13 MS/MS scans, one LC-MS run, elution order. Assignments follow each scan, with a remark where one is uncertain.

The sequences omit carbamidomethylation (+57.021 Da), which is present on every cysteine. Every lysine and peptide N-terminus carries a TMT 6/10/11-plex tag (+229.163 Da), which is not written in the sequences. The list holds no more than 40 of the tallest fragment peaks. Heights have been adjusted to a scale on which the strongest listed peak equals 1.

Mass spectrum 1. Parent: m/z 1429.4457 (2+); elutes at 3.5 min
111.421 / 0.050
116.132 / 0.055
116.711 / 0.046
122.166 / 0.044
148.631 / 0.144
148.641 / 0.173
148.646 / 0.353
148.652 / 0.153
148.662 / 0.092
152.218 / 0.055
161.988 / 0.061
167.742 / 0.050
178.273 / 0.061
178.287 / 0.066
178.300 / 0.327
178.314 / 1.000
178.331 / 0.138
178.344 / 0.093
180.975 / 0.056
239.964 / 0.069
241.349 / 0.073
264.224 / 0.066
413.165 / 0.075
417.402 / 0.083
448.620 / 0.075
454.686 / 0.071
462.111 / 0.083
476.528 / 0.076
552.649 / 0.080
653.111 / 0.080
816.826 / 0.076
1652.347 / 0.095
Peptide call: not identified

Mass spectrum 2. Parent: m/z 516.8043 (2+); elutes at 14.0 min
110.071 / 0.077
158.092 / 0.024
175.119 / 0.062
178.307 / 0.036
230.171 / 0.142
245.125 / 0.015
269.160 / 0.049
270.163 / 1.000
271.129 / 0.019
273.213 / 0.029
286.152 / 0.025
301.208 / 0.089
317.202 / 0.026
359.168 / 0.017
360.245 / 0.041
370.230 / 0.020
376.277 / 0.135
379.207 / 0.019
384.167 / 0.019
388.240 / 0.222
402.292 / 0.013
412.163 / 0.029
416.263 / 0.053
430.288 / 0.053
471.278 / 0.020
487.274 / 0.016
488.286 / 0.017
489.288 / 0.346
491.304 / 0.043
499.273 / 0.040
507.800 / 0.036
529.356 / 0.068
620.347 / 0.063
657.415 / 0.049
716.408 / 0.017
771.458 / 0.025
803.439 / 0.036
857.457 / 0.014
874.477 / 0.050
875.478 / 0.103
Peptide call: SIVQNSR
Est. probability: 90%
Identified fragments: y1 = 175.119, y6 = 716.408, b1 = 317.202, b2 = 430.288, b3 = 529.356, b4 = 657.415, b5 = 771.458, y1-NH3 = 158.092, y2-NH3 = 245.125, y3-NH3 = 359.168, a2 = 402.292, p-H2O 2+ = 507.800, intact tag = 230.171

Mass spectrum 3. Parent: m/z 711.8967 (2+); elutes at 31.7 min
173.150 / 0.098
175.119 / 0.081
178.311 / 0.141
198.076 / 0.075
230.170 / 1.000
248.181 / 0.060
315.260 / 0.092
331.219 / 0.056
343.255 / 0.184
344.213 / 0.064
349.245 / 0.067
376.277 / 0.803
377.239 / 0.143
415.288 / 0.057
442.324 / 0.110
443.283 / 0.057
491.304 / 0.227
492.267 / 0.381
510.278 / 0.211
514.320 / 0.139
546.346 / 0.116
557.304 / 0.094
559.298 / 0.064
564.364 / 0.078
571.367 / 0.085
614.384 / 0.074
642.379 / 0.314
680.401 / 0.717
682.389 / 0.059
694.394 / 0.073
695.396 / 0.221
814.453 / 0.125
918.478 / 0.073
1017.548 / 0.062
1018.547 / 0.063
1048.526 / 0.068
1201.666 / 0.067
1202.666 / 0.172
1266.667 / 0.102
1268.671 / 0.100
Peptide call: TSLTGAGDDK
Est. probability: 60%
Identified fragments: y1 = 376.277, y2 = 491.304, b1 = 331.219, intact tag = 230.170

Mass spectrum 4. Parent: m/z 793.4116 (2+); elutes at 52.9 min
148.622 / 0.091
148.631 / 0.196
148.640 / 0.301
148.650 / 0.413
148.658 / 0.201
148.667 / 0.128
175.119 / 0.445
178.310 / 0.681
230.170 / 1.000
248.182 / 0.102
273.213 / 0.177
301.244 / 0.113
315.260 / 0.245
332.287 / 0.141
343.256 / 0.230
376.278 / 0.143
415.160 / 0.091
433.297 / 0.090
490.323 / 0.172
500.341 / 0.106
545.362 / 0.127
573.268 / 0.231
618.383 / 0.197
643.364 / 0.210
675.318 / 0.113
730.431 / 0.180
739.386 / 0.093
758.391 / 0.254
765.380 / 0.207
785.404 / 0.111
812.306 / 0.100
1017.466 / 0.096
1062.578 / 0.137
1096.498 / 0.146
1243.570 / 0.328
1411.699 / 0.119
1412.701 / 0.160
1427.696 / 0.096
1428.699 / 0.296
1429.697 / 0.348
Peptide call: LFQTQSQYADR
Est. probability: 65%
Identified fragments: y1 = 175.119, y9 = 1096.498, y10 = 1243.570, b1 = 343.256, b2 = 490.323, b3 = 618.383, b7 = 1062.578, b10 = 1411.699, a1 = 315.260, intact tag = 230.170, b10 M+1 = 1412.701

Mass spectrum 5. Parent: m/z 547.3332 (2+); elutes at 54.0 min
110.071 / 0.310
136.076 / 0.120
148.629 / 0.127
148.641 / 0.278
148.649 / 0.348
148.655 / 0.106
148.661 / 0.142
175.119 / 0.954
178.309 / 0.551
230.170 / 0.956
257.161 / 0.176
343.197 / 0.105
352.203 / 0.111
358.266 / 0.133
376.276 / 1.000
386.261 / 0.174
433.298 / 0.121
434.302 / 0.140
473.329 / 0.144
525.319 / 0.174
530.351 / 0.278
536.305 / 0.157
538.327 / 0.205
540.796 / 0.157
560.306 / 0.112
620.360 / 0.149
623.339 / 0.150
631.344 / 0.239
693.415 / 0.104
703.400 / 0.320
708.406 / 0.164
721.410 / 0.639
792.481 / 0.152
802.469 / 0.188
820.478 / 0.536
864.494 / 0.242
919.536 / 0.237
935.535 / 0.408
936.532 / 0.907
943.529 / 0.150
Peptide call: GVFSTVVR
Est. probability: 70%
Identified fragments: y1 = 175.119, y6 = 708.406, b2 = 386.261, b4 = 620.360, b5 = 721.410, b6 = 820.478, b7 = 919.536, y2-NH3 = 257.161, b5-H2O = 703.400, b6-H2O = 802.469, a2 = 358.266, a5 = 693.415, a6 = 792.481, p-H2O 2+ = 538.327, intact tag = 230.170

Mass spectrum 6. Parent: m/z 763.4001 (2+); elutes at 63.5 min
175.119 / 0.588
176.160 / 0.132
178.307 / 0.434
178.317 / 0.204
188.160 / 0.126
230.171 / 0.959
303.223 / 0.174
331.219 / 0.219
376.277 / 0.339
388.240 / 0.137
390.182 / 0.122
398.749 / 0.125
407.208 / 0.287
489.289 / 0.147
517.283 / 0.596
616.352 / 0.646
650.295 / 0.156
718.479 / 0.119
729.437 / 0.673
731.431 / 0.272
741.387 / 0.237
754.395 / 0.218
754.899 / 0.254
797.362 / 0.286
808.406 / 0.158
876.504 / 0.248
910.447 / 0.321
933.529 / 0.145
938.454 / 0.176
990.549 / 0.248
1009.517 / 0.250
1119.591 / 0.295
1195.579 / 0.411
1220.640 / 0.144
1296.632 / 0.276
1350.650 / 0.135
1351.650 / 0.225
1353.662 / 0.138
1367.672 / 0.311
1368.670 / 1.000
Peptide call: no confident match

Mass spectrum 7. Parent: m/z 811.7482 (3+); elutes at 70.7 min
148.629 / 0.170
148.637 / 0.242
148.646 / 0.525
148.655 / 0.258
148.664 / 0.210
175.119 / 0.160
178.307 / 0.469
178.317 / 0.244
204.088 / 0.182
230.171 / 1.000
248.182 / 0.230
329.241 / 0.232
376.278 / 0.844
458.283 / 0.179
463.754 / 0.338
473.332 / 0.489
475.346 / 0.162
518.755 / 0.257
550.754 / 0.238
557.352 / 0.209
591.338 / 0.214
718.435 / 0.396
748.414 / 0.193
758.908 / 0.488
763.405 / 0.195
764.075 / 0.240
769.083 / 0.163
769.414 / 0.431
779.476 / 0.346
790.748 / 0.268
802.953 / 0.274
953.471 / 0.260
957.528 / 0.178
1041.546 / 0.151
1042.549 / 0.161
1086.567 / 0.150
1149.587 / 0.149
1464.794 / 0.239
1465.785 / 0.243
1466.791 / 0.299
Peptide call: unassigned

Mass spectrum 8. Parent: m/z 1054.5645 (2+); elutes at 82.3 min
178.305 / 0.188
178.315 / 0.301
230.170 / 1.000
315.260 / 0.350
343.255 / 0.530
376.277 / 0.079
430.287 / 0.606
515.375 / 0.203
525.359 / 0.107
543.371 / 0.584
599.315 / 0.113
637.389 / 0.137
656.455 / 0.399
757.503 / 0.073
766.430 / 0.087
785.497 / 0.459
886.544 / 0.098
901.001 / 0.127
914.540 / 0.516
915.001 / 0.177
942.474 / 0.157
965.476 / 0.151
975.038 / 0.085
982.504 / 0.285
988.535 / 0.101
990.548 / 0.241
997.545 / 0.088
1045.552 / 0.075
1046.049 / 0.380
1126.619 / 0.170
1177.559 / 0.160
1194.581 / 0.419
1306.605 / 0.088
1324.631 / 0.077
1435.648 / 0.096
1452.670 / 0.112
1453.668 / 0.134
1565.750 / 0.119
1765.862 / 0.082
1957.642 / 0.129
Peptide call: ISIIEEPDSEEKFN
Est. probability: 90%
Identified fragments: y3 = 637.389, y4 = 766.430, y6 = 982.504, y8 = 1194.581, y10 = 1452.670, y11 = 1565.750, y13 = 1765.862, b1 = 343.255, b2 = 430.287, b3 = 543.371, b4 = 656.455, b5 = 785.497, b6 = 914.540, b8 = 1126.619, b12 2+ = 915.001, b13 2+ = 988.535, y6-NH3 = 965.476, y8-NH3 = 1177.559, y9-NH3 = 1306.605, y10-NH3 = 1435.648, b3-H2O = 525.359, a1 = 315.260, a3 = 515.375, a5 = 757.503, a6 = 886.544, p-H2O 2+ = 1045.552, p-NH3 2+ = 1046.049, intact tag = 230.170, y10 M+1 = 1453.668

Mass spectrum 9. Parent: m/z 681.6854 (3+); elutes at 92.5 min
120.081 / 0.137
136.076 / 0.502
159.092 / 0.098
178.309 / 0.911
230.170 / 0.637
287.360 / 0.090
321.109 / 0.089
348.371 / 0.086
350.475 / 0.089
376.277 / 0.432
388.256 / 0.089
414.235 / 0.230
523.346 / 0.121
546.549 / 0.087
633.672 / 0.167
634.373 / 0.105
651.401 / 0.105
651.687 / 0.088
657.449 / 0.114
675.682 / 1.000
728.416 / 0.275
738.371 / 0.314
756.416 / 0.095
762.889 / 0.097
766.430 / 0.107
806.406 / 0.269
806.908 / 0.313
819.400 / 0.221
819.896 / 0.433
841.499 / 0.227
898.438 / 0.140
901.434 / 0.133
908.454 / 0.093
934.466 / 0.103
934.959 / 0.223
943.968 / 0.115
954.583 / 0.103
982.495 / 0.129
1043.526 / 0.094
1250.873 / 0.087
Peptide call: not identified

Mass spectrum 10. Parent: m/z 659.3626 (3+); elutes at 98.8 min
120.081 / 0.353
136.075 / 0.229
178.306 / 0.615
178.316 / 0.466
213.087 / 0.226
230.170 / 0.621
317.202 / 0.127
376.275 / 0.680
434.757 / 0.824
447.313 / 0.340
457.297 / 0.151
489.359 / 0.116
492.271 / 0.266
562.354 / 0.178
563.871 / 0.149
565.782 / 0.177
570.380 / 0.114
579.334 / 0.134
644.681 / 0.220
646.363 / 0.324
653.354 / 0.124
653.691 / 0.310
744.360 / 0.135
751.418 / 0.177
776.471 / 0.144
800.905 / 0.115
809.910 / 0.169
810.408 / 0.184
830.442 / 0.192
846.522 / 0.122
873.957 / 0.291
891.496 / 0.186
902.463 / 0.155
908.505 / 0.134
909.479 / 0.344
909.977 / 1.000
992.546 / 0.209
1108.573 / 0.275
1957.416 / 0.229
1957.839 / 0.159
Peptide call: unknown

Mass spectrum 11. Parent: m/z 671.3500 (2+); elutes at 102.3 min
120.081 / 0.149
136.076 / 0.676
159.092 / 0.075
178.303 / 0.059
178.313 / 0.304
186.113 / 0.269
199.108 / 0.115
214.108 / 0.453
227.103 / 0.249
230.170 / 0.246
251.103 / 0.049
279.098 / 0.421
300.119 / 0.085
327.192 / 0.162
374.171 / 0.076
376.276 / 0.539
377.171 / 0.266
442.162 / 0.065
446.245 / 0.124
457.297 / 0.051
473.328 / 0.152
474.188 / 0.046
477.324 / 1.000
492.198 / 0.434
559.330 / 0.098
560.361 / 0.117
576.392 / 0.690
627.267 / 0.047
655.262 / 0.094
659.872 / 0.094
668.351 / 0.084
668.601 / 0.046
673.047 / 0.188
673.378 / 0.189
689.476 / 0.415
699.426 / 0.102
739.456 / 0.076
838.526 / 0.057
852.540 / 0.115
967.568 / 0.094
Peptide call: none found

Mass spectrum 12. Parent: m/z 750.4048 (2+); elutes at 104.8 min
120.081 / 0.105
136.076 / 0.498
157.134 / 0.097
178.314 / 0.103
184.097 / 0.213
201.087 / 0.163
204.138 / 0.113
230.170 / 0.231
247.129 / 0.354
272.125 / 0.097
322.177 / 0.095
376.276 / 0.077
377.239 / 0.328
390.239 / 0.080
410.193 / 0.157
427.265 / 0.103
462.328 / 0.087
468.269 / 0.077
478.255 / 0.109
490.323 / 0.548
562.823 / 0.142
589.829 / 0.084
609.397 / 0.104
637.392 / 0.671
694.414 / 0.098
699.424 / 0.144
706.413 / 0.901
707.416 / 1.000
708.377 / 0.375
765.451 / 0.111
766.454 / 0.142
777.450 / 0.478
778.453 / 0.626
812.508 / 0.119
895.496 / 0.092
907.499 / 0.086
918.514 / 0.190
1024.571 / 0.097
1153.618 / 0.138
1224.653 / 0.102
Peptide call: unknown

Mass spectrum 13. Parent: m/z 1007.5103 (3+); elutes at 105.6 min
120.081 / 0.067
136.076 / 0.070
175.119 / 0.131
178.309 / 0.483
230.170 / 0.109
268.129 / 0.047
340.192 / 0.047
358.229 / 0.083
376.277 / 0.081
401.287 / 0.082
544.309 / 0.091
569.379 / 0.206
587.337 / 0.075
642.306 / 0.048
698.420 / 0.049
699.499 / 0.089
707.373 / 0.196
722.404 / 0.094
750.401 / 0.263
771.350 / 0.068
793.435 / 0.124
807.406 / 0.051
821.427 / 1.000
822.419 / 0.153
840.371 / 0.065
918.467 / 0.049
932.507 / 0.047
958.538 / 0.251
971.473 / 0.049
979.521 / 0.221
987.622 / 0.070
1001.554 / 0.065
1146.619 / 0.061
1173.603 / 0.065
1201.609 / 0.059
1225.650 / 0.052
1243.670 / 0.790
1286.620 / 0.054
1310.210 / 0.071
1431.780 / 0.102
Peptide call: QWYNPPWFNESVPSTPYEPLAIR
Est. probability: 99%
Identified fragments: y1 = 175.119, y5 = 569.379, y6 = 698.420, y8 = 958.538, y10 = 1146.619, y11 = 1243.670, b1 = 358.229, b2 = 544.309, b3 = 707.373, b5 = 918.467, b7 = 1201.609, y11-H2O = 1225.650, a7 = 1173.603, int PPWFN = 642.306, int PPWFNE = 771.350, imm F = 120.081, imm Y = 136.076, intact tag = 230.170

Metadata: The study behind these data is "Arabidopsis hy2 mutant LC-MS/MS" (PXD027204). Origin (species): Arabidopsis thaliana. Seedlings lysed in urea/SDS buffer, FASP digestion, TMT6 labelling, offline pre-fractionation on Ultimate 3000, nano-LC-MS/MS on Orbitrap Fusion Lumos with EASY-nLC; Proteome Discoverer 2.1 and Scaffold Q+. Conditions of this sample: strain: Col-4; material: seedlings; genotype: wild type; medium: half-strength Murashige and Skoog, 1% sucrose, agar; fraction: 5. Proteins were subjected to digestion with trypsin. Fragmentation was carried out by HCD, with Orbitrap Fusion Lumos as the instrument.